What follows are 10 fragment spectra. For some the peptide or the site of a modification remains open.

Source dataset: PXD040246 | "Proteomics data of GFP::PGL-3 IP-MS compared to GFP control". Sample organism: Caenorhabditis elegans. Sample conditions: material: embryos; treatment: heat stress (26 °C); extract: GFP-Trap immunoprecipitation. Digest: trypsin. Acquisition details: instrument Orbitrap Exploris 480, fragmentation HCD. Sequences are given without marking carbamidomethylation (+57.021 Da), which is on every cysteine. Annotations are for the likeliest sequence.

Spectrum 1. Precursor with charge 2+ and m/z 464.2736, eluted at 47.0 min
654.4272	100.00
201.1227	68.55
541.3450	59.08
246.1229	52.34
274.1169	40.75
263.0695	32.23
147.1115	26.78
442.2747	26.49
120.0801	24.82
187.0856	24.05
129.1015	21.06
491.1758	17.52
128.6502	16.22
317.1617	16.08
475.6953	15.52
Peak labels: 442.2747 -> y4 | 541.3450 -> y5 | 654.4272 -> y6 | 274.1169 -> b2 | 246.1229 -> a2
Match: SWLVIPGR [very likely, 90%]
Modifications: none; Elemental formula: C44H70N12O10; Monoisotopic mass: 926.5338 Da; Cleavages seen: 3 of 7; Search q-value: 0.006; From protein: B30.2/SPRY domain-containing protein (hrpu-1, B9WRU1); Organism: Caenorhabditis elegans; Observed mass: 926.533 Da; Residues the ladder does not order: S1-W2, I5-R8

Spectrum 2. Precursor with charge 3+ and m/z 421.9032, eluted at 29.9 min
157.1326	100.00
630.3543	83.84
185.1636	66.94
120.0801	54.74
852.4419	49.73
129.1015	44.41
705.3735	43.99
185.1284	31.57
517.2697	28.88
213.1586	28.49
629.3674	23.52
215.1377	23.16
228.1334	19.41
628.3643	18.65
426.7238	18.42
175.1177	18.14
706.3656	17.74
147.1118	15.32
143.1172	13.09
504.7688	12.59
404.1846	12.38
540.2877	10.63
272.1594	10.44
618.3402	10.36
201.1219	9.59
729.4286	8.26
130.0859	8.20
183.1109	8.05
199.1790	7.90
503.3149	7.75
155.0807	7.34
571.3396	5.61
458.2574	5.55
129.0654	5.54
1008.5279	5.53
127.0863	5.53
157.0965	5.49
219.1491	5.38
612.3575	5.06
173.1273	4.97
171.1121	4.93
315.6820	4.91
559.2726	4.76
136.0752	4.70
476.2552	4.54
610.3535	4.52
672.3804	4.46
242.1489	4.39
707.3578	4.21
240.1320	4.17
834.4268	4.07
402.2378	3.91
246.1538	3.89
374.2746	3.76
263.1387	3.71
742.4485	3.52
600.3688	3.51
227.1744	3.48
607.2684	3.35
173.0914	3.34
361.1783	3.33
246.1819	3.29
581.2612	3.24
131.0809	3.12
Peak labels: 147.1118 -> y1 | 246.1819 -> y2 | 374.2746 -> y3 | 503.3149 -> y4 | 618.3402 -> y5 | 705.3735 -> y6 | 852.4419 -> y7 | 426.7238 -> y7^2 | 476.2552 -> y8^2 | 1008.5279 -> y9 | 504.7688 -> y9^2 | 540.2877 -> y10^2 | 185.1284 -> b2 | 129.1015 -> y1-H2O | 130.0859 -> y1-NH3 | 834.4268 -> y7-H2O | 157.1326 -> a2 | 129.0654 -> int AG | 157.0965 -> int GV | 228.1334 -> int AGV | 242.1489 -> int LAG | 120.0801 -> immonium F
Match: ALAGVFSDEKVK [near certain, 99%]
Modifications: none; Elemental formula: C57H94N14O18; Monoisotopic mass: 1262.6871 Da; Cleavages seen: 10 of 11; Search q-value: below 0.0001; From protein: Large ribosomal subunit protein mL44 (mrpl-44, P34384); Organism: Caenorhabditis elegans; Observed mass: 1262.688 Da; Residues the ladder does not order: A1-L2

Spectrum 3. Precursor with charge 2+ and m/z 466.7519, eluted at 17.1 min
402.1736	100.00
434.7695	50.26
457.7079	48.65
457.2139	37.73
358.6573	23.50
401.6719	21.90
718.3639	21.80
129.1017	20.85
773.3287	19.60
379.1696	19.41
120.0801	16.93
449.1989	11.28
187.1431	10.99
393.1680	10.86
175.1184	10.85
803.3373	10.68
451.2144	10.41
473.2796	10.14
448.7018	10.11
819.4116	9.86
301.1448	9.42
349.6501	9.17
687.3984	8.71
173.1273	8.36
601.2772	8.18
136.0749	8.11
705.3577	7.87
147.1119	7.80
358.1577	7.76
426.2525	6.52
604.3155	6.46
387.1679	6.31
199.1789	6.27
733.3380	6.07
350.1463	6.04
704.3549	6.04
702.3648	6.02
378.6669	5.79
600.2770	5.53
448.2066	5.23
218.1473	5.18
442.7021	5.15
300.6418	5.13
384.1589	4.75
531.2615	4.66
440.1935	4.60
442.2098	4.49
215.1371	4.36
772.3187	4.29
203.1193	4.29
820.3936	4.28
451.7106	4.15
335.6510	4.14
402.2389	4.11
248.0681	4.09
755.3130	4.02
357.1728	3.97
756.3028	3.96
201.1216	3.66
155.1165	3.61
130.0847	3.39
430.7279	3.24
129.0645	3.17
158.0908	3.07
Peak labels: 175.1184 -> y1 | 402.2389 -> y3 | 473.2796 -> y4 | 604.3155 -> y5 | 718.3639 -> y6 | 819.4116 -> y7 | 215.1371 -> b2 | 531.2615 -> b5 | 158.0908 -> y1-NH3 | 442.2098 -> b4-H2O | 187.1431 -> a2
Match: LTNMAVQR [very likely, 90%]
Modifications: none; Elemental formula: C38H69N13O12S; Monoisotopic mass: 931.4909 Da; Cleavages seen: 6 of 7; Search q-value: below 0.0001; From protein: Ubiquitin fusion degradation protein 1 homolog (ufd-1, Q19584); Organism: Caenorhabditis elegans; Observed mass: 931.489 Da; Residues the ladder does not order: V6-Q7

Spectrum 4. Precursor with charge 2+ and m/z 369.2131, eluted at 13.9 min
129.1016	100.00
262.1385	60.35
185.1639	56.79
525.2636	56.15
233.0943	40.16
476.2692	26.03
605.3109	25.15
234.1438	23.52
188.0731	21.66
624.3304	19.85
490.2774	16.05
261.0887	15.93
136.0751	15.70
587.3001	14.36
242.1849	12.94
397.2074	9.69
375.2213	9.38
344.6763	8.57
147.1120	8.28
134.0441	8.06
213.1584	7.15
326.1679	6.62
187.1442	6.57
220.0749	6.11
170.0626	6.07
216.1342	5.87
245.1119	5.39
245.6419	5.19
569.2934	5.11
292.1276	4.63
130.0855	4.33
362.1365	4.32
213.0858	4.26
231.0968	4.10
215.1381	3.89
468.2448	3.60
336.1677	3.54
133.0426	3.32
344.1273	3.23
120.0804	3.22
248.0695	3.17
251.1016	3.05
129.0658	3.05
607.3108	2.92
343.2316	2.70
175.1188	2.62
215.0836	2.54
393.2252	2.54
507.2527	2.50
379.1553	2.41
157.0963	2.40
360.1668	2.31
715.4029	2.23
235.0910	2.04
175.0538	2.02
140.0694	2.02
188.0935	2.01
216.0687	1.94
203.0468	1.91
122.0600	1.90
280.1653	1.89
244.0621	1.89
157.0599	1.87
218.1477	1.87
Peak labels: 147.1120 -> y1 | 234.1438 -> y2 | 397.2074 -> y3 | 468.2448 -> y4 | 525.2636 -> y5 | 624.3304 -> y6 | 213.1584 -> b2 | 129.1016 -> y1-H2O | 130.0855 -> y1-NH3 | 216.1342 -> y2-H2O | 507.2527 -> y5-H2O | 607.3108 -> y6-NH3 | 185.1639 -> a2 | 242.1849 -> a3 | 292.1276 -> int GAY | 136.0751 -> immonium Y
Match: LVGAYSK [near certain, 99%]
Modifications: none; Elemental formula: C34H56N8O10; Monoisotopic mass: 736.4119 Da; Cleavages seen: 6 of 6; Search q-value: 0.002; From protein: Signal recognition particle subunit SRP72 (srpa-72, P91240); Organism: Caenorhabditis elegans; Observed mass: 736.412 Da; Residues the ladder does not order: none

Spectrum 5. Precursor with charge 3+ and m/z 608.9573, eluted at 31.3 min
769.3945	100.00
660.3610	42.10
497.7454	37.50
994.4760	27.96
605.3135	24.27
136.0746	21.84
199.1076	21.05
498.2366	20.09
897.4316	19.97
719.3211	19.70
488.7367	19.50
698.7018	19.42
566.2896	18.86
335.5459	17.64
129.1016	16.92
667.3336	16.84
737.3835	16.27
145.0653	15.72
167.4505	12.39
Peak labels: 566.2896 -> y6 | 667.3336 -> y7 | 897.4316 -> y9 | 994.4760 -> y10 | 497.7454 -> y10^2 | 129.1016 -> y1-H2O | 488.7367 -> y10-H2O^2
Match: ASTAENSGLPTETTGFGGK [toss-up, 60%] or anything else [toss-up, 40%]
Observed mass: 1823.850 Da

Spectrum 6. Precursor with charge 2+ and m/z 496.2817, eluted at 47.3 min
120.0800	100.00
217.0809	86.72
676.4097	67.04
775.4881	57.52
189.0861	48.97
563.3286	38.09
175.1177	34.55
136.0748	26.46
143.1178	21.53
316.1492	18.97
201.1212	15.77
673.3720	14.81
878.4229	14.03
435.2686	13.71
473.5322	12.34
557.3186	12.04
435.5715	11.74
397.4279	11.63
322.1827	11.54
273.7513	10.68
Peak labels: 175.1177 -> y1 | 322.1827 -> y2 | 435.2686 -> y3 | 563.3286 -> y4 | 676.4097 -> y5 | 217.0809 -> b2 | 316.1492 -> b3 | 189.0861 -> a2 | 120.0800 -> immonium F
Match: SEVLQLFR [near certain, 99%]
Modifications: none; Elemental formula: C45H74N12O13; Monoisotopic mass: 990.5498 Da; Cleavages seen: 6 of 7; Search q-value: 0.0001; From protein: Tyrosine--tRNA ligase (yars-2, H2KZL6); Organism: Caenorhabditis elegans; Observed mass: 990.549 Da; Residues the ladder does not order: S1-E2

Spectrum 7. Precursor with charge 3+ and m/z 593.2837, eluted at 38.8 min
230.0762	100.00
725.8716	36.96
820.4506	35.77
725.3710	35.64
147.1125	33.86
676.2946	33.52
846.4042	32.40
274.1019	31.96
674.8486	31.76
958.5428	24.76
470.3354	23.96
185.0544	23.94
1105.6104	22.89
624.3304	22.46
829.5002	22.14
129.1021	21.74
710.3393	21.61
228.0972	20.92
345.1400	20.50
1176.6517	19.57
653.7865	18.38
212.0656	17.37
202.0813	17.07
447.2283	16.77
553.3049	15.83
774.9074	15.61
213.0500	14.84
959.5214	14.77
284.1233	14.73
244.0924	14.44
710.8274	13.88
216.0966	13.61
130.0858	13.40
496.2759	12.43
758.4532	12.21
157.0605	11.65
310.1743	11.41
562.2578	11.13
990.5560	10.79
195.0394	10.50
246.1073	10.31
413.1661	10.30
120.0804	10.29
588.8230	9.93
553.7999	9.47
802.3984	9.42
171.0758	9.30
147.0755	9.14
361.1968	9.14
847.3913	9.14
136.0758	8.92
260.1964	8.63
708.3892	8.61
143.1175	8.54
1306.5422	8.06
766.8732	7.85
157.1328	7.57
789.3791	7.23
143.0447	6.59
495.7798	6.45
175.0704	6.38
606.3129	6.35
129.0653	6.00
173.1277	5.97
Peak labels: 147.1125 -> y1 | 310.1743 -> y2 | 708.3892 -> y6 | 653.7865 -> y11^2 | 766.8732 -> y13^2 | 175.0704 -> b2 | 246.1073 -> b3 | 129.1021 -> y1-H2O | 130.0858 -> y1-NH3 | 157.0605 -> b2-H2O | 228.0972 -> b3-H2O | 676.2946 -> b13-H2O^2 | 147.0755 -> a2 | 136.0758 -> immonium Y
Match: SSALLCDGEHDLAVYK [very likely, 90%]
Modifications: only the fixed ones; Elemental formula: C76H120N20O27S; Monoisotopic mass: 1776.8352 Da; Cleavages seen: 6 of 15; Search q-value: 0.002; From protein: CED-5 (ced-5, G5EEN3); Organism: Caenorhabditis elegans; Observed mass: 1776.829 Da; Residues the ladder does not order: C6-H10, D11-V14

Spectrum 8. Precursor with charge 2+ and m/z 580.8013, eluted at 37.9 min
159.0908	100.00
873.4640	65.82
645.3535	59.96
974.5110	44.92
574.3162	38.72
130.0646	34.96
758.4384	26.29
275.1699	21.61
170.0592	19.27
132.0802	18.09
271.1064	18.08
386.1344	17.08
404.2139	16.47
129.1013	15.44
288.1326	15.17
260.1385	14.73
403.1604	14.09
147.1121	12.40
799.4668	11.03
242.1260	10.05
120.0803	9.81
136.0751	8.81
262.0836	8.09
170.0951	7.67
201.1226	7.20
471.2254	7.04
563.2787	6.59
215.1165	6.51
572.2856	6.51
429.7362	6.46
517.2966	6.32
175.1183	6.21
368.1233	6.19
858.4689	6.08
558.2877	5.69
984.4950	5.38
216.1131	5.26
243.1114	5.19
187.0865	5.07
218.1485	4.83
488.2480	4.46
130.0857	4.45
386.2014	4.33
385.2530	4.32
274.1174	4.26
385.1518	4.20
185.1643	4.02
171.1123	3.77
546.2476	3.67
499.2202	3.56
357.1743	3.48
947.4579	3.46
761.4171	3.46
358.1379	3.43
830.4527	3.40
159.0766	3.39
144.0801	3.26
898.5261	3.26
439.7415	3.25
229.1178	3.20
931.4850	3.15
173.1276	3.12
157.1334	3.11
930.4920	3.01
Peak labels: 147.1121 -> y1 | 218.1485 -> y2 | 275.1699 -> y3 | 404.2139 -> y4 | 517.2966 -> y5 | 574.3162 -> y6 | 645.3535 -> y7 | 758.4384 -> y8 | 873.4640 -> y9 | 974.5110 -> y10 | 288.1326 -> b2 | 403.1604 -> b3 | 129.1013 -> y1-H2O | 130.0857 -> y1-NH3 | 201.1226 -> y2-NH3 | 386.2014 -> y4-H2O | 385.1518 -> b3-H2O | 260.1385 -> a2 | 572.2856 -> precursor-NH3^2 | 171.1123 -> int GL | 229.1178 -> int DI | 357.1743 -> int DIAG | 159.0908 -> immonium W
Match: WTDIAGLEGAK [near certain, 99%]
Modifications: none; Elemental formula: C52H81N13O17; Monoisotopic mass: 1159.5873 Da; Cleavages seen: 10 of 10; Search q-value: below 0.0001; From protein: vesicle-fusing ATPase (vps-4, Q9BL83); Organism: Caenorhabditis elegans; Observed mass: 1159.588 Da; Residues the ladder does not order: none

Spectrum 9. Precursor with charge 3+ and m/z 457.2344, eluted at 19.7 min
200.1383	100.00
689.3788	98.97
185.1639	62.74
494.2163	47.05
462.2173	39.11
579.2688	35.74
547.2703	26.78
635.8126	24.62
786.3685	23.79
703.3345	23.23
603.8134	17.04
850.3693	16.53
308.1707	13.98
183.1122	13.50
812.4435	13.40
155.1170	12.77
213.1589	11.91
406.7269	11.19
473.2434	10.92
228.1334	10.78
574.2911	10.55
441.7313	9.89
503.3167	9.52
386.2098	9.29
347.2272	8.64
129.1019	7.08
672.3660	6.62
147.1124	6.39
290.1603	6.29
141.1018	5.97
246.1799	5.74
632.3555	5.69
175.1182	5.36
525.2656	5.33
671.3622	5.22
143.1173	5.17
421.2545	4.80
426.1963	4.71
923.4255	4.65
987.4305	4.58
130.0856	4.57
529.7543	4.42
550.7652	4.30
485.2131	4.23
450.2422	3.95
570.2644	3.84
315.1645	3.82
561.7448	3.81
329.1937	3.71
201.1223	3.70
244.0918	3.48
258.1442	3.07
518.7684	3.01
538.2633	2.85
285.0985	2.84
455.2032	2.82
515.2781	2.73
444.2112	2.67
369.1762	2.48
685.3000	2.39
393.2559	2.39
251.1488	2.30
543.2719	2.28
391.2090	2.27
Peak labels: 175.1182 -> y1 | 329.1937 -> y3 | 386.2098 -> y4 | 473.2434 -> y5 | 574.2911 -> y6 | 703.3345 -> y7 | 850.3693 -> y8 | 987.4305 -> y9 | 494.2163 -> y9^2 | 550.7652 -> y10^2 | 579.2688 -> y11^2 | 635.8126 -> y12^2 | 213.1589 -> b2 | 786.3685 -> y8-CH4SO | 923.4255 -> y9-CH4SO | 462.2173 -> y9-CH4SO^2 | 485.2131 -> y9-H2O^2 | 547.2703 -> y11-CH4SO^2 | 570.2644 -> y11-H2O^2 | 603.8134 -> y12-CH4SO^2 | 185.1639 -> a2 | 308.1707 -> int GIH | 421.2545 -> int LGIH | 455.2032 -> int GIHM(ox)
Match: VLGIHM(ox)ETSGPGR [near certain, 99%]
Modifications: oxidation on M6; Elemental formula: C57H96N18O19S; Monoisotopic mass: 1368.6820 Da; Cleavages seen: 11 of 12; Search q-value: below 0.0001; From protein: DNA replication licensing factor mcm-5 (mcm-5, Q21902); Organism: Caenorhabditis elegans; Observed mass: 1368.681 Da; Residues the ladder does not order: P11-G12

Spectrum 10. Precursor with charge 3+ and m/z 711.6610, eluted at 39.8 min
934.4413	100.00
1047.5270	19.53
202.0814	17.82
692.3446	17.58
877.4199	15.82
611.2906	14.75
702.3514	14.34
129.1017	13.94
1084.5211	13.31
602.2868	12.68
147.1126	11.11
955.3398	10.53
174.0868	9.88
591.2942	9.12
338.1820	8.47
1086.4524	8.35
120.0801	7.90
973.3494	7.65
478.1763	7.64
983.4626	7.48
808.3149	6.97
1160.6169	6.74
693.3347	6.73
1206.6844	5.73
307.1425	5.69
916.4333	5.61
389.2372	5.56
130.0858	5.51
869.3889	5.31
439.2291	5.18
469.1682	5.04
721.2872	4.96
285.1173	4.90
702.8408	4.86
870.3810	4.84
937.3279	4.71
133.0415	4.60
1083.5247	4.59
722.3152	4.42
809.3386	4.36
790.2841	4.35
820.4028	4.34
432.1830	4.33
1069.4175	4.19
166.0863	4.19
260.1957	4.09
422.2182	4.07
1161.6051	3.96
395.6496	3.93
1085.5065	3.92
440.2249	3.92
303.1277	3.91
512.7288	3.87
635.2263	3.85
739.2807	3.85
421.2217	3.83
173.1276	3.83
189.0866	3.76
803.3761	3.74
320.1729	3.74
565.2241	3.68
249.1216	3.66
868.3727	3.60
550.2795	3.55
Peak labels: 147.1126 -> y1 | 260.1957 -> y2 | 389.2372 -> y3 | 591.2942 -> y5 | 692.3446 -> y6 | 820.4028 -> y7 | 877.4199 -> y8 | 934.4413 -> y9 | 1047.5270 -> y10 | 1160.6169 -> y11 | 202.0814 -> b2 | 303.1277 -> b3 | 565.2241 -> b5 | 739.2807 -> b7 | 973.3494 -> b9 | 1086.4524 -> b10 | 129.1017 -> y1-H2O | 130.0858 -> y1-NH3 | 803.3761 -> y7-NH3 | 916.4333 -> y9-H2O | 285.1173 -> b3-H2O | 432.1830 -> b4-H2O | 635.2263 -> b6-NH3 | 721.2872 -> b7-H2O | 808.3149 -> b8-H2O | 955.3398 -> b9-H2O | 1069.4175 -> b10-NH3 | 174.0868 -> a2 | 189.0866 -> int ST | 249.1216 -> int TF | 120.0801 -> immonium F
Match: NSTFDSSSM(ox)LLGGQTSDELK [near certain, 99%]
Modifications: oxidation on M9; Elemental formula: C87H141N23O37S; Monoisotopic mass: 2131.9579 Da; Cleavages seen: 14 of 19; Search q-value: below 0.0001; From protein: Spindle-defective protein 5 (spd-5, P91349); Organism: Caenorhabditis elegans; Observed mass: 2131.961 Da; Residues the ladder does not order: N1-S2, F4-D5, S8-M9, S16-D17